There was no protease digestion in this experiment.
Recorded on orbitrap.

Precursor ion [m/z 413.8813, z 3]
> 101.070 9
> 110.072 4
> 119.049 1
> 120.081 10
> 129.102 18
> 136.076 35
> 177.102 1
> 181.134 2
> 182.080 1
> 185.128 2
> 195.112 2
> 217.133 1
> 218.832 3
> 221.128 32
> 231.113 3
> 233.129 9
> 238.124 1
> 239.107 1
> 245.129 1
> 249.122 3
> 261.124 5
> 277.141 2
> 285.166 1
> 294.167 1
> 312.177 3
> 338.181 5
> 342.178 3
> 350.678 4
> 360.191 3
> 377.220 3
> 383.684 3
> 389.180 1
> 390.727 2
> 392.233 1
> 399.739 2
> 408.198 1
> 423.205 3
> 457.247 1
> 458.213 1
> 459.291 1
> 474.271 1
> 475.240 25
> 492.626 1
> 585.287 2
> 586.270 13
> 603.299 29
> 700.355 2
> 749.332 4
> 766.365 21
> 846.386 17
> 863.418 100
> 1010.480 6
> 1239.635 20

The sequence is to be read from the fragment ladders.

The uncharged mass of the precursor at m/z 413.8813 (3+) is 1238.622 Da.

y series, reading in from the C-terminus, initial value water plus a proton (19.018):
y1 182.080: +163.062 = Y
y2 338.181: +156.101 = R
y3 475.240: +137.059 = H
y4 603.299: +128.059 = Q
y5 766.365: +163.066 = Y
y6 863.418: +97.053 = P
y7 1010.480: +147.062 = F
MH+ exceeds the last y ion by 229.15, corresponding to possibly K + T

b ions: N-terminus first, starting mass one proton (1.007):
b(n) 377.220: +376.213 = a gap that this step does not resolve
b(n) 474.271: +97.051 = P

The steps fix (229.15 Da)FPYQHRY, where a mass stands for residues that they leave open.

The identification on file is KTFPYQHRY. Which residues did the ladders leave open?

229.15 Da is KT, whose residues add up to 229.143.
Total: 1238.620 Da calculated, 1238.622 Da from the precursor.

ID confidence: secure
Labelled peaks:
  101.070 Imm-Q
  110.072 Imm-H
  120.081 Imm-F
  136.076 Imm-Y
  182.080 y(1)
  217.133 int(FP-28)
  221.128 int(TF-28)
  231.113 int(TF-18)
  233.129 int(PY-28)
  238.124 y(3)^2
  245.129 int(FP)
  249.122 int(TF)
  261.124 int(PY)
  294.167 int(HR)
  338.181 y(2)
  360.191 b(3)-17
  377.220 b(3)
  383.684 y(5)^2
  389.180 int(PYQ)
  408.198 precursor-17^3
  457.247 b(4)-17
  458.213 y(3)-17
  474.271 b(4)
  475.240 y(3)
  585.287 y(4)-18
  586.270 y(4)-17
  603.299 y(4)
  749.332 y(5)-17
  766.365 y(5)
  846.386 y(6)-17
  863.418 y(6)
  1010.480 y(7)